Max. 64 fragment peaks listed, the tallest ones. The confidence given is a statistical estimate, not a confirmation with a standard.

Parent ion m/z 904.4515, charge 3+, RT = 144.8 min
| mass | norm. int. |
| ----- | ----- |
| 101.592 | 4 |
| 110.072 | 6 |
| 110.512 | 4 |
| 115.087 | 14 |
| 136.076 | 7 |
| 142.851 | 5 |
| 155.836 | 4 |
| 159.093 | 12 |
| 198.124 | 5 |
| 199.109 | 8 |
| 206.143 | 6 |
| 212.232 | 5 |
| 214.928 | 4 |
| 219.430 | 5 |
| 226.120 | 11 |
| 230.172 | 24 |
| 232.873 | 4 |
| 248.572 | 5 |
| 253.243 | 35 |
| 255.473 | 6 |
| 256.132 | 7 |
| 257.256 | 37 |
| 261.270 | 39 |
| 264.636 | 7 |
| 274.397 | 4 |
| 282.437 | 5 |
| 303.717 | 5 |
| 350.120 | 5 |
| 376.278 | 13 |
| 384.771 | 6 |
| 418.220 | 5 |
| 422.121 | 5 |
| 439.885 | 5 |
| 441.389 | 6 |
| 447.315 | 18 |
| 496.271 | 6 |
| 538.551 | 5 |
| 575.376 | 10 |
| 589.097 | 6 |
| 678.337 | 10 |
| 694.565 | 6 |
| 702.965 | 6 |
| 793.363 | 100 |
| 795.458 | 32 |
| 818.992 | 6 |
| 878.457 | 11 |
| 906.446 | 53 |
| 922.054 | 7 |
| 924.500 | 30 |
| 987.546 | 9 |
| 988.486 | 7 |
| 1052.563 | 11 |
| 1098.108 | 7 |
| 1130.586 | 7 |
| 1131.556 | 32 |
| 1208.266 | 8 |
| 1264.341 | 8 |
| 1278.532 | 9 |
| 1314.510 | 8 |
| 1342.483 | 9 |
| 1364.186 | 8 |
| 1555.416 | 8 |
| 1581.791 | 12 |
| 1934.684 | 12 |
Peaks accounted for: 136.076: immonium Y; 159.093: immonium W; 198.124: int PQ-28; 199.109: int PT; 226.120: int PQ; 230.172: cleaved tag; 256.132: int PTG; 376.278: y1; 447.315: y2; 575.376: y3; 678.337: b4; 793.363: b5; 795.458: y5; 878.457: a6; 906.446: b6; 924.500: y6; 1052.563: y7; 1131.556: b8
Peptide candidates:
1) [+229.1629]-TTMDDLPQPTGSWQEGYQAK[+229.1629] (confidence 99%)
Modified residues: a TMT 6/10/11-plex tag on the N-terminus and a TMT 6/10/11-plex tag on K20
Calculated mass: 2710.3314 Da
From protein: Deltamethrin resistance protein prag01 domain-containing protein (MGAL_10B012472, A0A8B6CSF1)
Residues: 40-59
Organism: Mytilus galloprovincialis
Observed mass: 2710.333 Da

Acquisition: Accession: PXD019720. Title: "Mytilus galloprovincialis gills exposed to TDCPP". Sample origin: Mytilus galloprovincialis. The sample: run type: fraction series; material: gills; mixed conditions: control, solvent control (acetone) and TDCPP 10 µg/L at 7 and 28 days; extract: high pH reversed-phase peptide fraction; fraction: fraction 4. Enzymatic digestion was performed using trypsin. Spectra were acquired on LTQ Orbitrap Elite.